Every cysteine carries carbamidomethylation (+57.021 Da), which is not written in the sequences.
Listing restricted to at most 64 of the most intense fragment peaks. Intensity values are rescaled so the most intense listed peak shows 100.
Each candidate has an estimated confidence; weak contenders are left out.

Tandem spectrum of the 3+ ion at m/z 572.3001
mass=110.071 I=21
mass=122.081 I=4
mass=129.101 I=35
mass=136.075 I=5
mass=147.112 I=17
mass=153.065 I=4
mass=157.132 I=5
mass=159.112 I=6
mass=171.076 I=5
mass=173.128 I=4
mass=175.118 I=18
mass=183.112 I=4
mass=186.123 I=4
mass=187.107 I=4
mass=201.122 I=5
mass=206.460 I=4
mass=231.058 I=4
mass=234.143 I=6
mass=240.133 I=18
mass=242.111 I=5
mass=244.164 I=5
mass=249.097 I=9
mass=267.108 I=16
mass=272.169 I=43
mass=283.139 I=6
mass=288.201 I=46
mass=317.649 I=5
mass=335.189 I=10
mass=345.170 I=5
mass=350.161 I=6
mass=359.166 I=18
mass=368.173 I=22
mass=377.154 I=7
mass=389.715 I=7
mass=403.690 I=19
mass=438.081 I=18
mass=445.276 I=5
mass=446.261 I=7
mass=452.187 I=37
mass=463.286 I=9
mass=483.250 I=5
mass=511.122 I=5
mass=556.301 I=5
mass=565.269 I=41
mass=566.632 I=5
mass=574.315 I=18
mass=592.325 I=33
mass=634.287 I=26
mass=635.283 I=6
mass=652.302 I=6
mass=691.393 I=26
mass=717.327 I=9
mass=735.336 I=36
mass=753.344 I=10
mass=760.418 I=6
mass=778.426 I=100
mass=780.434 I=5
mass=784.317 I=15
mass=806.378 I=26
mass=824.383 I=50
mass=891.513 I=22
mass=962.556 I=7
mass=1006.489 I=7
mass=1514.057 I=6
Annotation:
* 147.11 = y1
* 234.14 = y2
* 335.19 = y3
* 463.29 = y4
* 592.33 = y5
* 691.39 = y6
* 778.43 = y7
* 389.72 = y7²⁺
* 891.51 = y8
* 446.26 = y8²⁺
* 962.56 = y9
* 267.11 = b2
* 452.19 = b4
* 565.27 = b5
* 283.14 = b5²⁺
* 652.30 = b6
* 753.34 = b7
* 824.38 = b8
* 129.10 = y1-H2O
* 445.28 = y4-H2O
* 574.32 = y5-H2O
* 760.42 = y7-H2O
* 249.10 = b2-H2O
* 377.15 = b3-H2O
* 634.29 = b6-H2O
* 635.28 = b6-NH3
* 317.65 = b6-H2O²⁺
* 735.34 = b7-H2O
* 368.17 = b7-H2O²⁺
* 806.38 = b8-H2O
* 403.69 = b8-H2O²⁺
* 1006.49 = b10-H2O
* 566.63 = precursor-NH3³⁺
* 159.11 = internal-SV-CO
* 173.13 = internal-LS-CO
* 183.11 = internal-LS-H2O
* 187.11 = internal-SV
* 201.12 = internal-LS
* 110.07 = imm. H
Best candidate: HEQGLSTALSVEKTSK
Reliability: 99%
Modified residues: none
Formula: C72H123N21O27
Theoretical neutral mass: 1713.8897 Da
Precursor error: -6.6 ppm
Intensity explained: 72%
Cleavages seen: 13 of 15
Protein: Splicing factor 45 (RBM17, Q96I25)
Organism: Homo sapiens
Precursor neutral mass: 1713.878 Da

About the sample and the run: Derived from Homo sapiens. The digest was prepared with trypsin. How were the ions fragmented? By HCD.